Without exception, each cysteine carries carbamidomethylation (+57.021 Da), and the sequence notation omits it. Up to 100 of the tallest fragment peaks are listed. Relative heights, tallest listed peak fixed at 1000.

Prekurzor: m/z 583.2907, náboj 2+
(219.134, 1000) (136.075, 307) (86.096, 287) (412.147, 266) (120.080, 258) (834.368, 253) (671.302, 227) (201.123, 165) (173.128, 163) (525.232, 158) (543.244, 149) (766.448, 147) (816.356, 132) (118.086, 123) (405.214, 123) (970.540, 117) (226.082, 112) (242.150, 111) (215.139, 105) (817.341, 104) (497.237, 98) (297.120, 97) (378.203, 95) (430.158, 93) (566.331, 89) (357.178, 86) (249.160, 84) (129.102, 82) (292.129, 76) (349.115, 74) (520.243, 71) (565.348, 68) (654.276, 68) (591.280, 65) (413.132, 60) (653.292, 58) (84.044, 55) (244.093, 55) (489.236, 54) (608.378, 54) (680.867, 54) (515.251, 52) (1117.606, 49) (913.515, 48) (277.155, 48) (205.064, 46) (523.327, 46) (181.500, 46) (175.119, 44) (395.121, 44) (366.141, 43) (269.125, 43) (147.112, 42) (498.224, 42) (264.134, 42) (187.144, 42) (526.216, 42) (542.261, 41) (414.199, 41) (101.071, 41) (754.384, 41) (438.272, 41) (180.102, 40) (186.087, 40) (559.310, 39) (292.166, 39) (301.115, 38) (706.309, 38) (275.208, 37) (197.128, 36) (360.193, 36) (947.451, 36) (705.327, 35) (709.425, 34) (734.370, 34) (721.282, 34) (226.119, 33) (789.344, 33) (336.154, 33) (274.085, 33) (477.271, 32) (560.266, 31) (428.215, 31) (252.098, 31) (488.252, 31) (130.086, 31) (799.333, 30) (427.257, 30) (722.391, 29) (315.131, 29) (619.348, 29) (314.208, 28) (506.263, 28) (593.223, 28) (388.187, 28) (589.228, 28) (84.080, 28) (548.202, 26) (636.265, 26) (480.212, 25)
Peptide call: ENADIQYITV
Est. probability: 99%
PTMs: none | Elemental formula: C51H80N12O19 | Mass error: +0.5 ppm | Protein match: peptidylprolyl isomerase (KIW84_020261, A0A9D5B8B1) | Protein's organism: Pisum sativum | Neutral mass: 1164.567 Da | Order not shown by the fragments: E1-N2
What each peak is: imm E-H2O (84.044), imm L/I (86.096), imm Q (101.071), y1 (118.086), imm Y (136.075), NA internal (186.087), IT-CO internal (187.144), IT-H2O internal (197.128), y2-H2O (201.123), IT internal (215.139), y2 (219.134), b2-H2O (226.082), b2 (244.093), YI-CO internal (249.160), QY-CO internal (264.134), YI internal (277.155), QY internal (292.129), b3-H2O (297.120), NAD internal (301.115), y3-H2O (314.208), b3 (315.131), DIQ internal (357.178), YIT-H2O internal (360.193), YIT internal (378.203), IQY internal (405.214), b4-H2O (412.147), b4-NH3 (413.132), NADI internal (414.199), ADIQ internal (428.215), b4 (430.158), y4-H2O (477.271), QYIT internal (506.263), a5 (515.251), DIQY internal (520.243), b5-H2O (525.232), b5-NH3 (526.216), b5 (543.244), b6-H2O (653.292), b6-NH3 (654.276), b6 (671.302), b7-H2O (816.356), b7-NH3 (817.341), b7 (834.368), b8 (947.451)
Probably co-isolated: GALM[Oxidation]GSVFGFGTGLYKK (3+, m/z 583.64): y1 (147.112), b3 (242.150), y2 (275.208), y3 (438.272), y5 (608.378), y6 (709.425), y7 (766.448), y8 (913.515), y9 (970.540), y10 (1117.606)

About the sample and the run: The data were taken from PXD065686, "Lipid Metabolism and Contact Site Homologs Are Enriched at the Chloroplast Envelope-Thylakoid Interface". Sample organism: Lathyrus oleraceus. Digest: trypsin. Source instrument: Orbitrap Eclipse.